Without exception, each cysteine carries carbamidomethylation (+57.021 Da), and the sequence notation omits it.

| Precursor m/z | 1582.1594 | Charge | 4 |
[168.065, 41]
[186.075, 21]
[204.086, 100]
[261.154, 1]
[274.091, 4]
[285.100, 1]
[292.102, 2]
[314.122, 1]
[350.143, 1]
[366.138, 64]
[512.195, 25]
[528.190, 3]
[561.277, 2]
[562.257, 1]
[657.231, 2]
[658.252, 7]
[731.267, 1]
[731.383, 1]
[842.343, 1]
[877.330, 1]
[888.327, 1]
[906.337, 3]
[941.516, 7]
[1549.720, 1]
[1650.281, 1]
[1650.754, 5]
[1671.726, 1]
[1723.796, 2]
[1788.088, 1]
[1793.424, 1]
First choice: no peptide assigned
Measured neutral mass: 6324.608 Da

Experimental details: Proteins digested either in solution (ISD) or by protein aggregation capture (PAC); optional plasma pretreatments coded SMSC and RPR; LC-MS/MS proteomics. Peptides were generated by digestion with trypsin. The fragmentation method was HCD.